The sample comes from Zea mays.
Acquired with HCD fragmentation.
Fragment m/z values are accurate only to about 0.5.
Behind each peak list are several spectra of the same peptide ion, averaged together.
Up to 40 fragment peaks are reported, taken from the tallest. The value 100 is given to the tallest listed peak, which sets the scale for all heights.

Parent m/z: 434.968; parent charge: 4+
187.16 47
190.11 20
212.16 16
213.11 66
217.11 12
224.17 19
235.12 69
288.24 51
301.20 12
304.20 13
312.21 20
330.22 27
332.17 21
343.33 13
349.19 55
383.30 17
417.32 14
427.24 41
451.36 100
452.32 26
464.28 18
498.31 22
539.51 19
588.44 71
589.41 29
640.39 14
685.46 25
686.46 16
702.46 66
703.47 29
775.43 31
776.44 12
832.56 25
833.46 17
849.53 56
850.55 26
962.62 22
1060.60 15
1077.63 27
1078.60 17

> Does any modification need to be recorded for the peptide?
No reportable modification.

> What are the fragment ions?
212.16 b2
288.24 y2
332.17 b3-NH3
349.19 b3
451.36 y3
452.32 y3 isotope
539.51 y8++
588.44 y4
589.41 y4 isotope
685.46 y5-NH3
702.46 y5
703.47 y5 isotope
775.43 b7
776.44 b7 isotope
832.56 y6-NH3
833.46 y6-NH3 isotope
849.53 y6
850.55 y6 isotope
962.62 y7
1060.60 y8-NH3
1077.63 y8
1078.60 y8 isotope

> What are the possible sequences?
PNHPDVDLFNHYLR
Assignment confidence: almost certain
Other contenders: none found

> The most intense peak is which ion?
m/z 451.36 is labelled y3, which refers to the last 3 residues (YLR), charge 1+.

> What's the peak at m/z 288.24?
The annotation at m/z 288.24 is y2, which stands for the last 2 residues (LR), charge 1+.

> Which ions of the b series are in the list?
b2, b3 and b7.

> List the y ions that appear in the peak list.
y2, y3, y4, y5, y6, y7 and y8.